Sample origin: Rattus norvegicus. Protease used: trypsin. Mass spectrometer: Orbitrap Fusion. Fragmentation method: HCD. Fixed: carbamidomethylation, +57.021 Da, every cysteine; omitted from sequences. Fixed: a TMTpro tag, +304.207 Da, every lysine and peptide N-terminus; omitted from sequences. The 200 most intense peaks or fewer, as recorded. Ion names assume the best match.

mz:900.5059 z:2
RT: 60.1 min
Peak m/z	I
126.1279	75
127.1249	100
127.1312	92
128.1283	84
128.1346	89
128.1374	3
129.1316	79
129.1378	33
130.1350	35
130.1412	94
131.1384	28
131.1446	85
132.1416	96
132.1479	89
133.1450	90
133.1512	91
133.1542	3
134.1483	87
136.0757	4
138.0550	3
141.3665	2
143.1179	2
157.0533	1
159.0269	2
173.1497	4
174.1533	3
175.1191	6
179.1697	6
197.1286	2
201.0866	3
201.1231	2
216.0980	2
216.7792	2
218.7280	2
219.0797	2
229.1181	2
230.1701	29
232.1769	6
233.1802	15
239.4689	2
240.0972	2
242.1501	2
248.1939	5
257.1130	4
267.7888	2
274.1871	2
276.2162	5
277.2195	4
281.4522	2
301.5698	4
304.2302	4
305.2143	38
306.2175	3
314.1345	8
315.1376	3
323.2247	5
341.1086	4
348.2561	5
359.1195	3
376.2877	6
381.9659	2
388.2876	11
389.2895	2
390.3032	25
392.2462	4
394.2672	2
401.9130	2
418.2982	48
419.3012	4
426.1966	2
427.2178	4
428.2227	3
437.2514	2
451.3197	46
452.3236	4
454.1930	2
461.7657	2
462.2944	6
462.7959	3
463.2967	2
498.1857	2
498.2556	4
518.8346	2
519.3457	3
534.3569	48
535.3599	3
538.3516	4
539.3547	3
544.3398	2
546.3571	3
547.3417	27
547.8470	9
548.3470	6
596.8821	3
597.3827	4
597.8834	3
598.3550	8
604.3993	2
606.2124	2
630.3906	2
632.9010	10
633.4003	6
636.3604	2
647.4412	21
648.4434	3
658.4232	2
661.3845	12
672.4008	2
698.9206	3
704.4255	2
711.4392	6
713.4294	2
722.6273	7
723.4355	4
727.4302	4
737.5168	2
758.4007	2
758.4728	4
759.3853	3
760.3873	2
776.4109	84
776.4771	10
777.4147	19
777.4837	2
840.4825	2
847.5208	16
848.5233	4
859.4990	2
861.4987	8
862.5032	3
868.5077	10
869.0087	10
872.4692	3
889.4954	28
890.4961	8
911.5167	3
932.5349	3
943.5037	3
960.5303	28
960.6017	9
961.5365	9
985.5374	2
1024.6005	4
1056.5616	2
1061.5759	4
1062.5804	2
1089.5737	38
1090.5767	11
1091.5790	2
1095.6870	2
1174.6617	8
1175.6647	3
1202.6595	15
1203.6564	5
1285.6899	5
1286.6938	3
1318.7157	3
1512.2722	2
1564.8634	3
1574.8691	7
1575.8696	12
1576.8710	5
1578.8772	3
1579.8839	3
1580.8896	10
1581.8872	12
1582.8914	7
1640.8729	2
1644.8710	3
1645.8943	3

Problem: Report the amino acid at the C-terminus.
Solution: Lysine, written K.

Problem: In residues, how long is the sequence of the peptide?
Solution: Its length is 10 residues.

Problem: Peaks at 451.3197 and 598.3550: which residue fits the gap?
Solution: Between the peaks lies a gap of 147.0353, matching methionine (M) with oxidation, for which the residue mass is 147.0354.

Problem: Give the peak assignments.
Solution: 126.1279 = reporter; 127.1249 = reporter; 127.1312 = reporter; 128.1283 = reporter; 128.1346 = reporter; 128.1374 = reporter; 129.1316 = reporter; 129.1378 = reporter; 130.1350 = reporter; 130.1412 = reporter; 131.1384 = reporter; 131.1446 = reporter; 132.1416 = reporter; 132.1479 = reporter; 133.1450 = reporter; 133.1512 = reporter; 133.1542 = reporter; 134.1483 = reporter; 201.0866 = AE internal; 201.1231 = DI-CO internal; 229.1181 = DI internal; 305.2143 = tag ion; 306.2175 = tag ion M+1; 341.1086 = END-H2O internal; 359.1195 = END internal; 390.3032 = a1; 418.2982 = b1; 419.3012 = b1 M+1; 451.3197 = y1; 452.3236 = y1 M+1; 519.3457 = a2; 534.3569 = y2-CH4SO; 535.3599 = y2-CH4SO M+1; 547.3417 = b2; 548.3470 = b2 M+1; 598.3550 = y2; 647.4412 = y3-CH4SO; 648.4434 = y3-CH4SO M+1; 661.3845 = b3; 711.4392 = y3; 758.4007 = b4-H2O; 759.3853 = b4-NH3; 760.3873 = b4-NH3 M+1; 776.4109 = b4; 777.4147 = b4 M+1; 840.4825 = y4; 847.5208 = y5-CH4SO; 848.5233 = y5-CH4SO M+1; 861.4987 = a5; 862.5032 = a5 M+1; 868.5077 = prec-CH4SO 2+; 869.0087 = prec-CH4SO 2+ M+1; 872.4692 = b5-NH3; 889.4954 = b5; 890.4961 = b5 M+1; 911.5167 = y5; 932.5349 = a6; 943.5037 = b6-NH3; 960.5303 = b6; 960.6017 = y6-CH4SO; 961.5365 = b6 M+1; 1024.6005 = y6; 1061.5759 = a7; 1062.5804 = a7 M+1; 1089.5737 = b7; 1090.5767 = b7 M+1; 1091.5790 = b7 M+2; 1174.6617 = a8; 1175.6647 = a8 M+1; 1202.6595 = b8; 1203.6564 = b8 M+1; 1285.6899 = b9-CH4SO; 1286.6938 = b9-CH4SO M+1; 1318.7157 = y9-CH4SO

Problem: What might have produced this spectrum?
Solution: LENDIAEIM(ox)K, very high, 99%

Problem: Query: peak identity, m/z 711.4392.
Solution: It is y3 at m/z 711.4392: the last 3 residues (IMK), charge 1+.